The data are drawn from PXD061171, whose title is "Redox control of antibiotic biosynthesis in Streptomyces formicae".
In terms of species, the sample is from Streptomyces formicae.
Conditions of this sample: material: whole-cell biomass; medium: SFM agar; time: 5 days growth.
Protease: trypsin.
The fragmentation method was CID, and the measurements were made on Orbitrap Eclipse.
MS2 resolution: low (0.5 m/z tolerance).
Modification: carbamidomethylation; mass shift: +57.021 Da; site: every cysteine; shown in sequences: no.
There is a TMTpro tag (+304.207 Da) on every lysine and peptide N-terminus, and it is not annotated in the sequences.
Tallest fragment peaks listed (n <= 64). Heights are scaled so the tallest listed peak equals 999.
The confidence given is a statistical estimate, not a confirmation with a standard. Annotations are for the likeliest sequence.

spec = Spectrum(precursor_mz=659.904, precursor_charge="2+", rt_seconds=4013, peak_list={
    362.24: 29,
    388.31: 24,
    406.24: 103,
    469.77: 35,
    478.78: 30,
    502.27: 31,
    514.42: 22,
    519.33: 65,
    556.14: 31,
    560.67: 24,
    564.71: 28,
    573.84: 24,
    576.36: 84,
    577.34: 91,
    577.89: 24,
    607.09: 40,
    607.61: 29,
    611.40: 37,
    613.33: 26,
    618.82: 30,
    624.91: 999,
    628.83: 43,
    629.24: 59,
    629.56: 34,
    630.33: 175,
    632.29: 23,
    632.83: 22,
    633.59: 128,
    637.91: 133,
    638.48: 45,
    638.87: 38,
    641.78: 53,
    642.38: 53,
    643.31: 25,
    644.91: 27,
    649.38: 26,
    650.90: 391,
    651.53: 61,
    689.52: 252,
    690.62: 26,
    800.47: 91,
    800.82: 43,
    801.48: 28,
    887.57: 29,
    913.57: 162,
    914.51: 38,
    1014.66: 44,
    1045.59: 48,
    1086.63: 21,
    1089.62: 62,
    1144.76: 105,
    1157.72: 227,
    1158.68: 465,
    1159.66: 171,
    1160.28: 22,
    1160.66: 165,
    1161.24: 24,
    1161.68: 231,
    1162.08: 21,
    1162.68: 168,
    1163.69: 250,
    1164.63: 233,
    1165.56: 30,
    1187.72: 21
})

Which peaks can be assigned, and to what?
- 406.24: b1
- 519.33: b2
- 576.36: b3
- 613.33: y6-NH3
- 630.33: y6
- 650.90: parent-H2O++
- 689.52: b4
- 690.62: b4 isotope
- 800.47: y8
- 887.57: b6
- 913.57: y9
- 914.51: y9 isotope
- 1045.59: b8
- 1144.76: b9

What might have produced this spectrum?
TLGLPTSAVR (prob. 99%)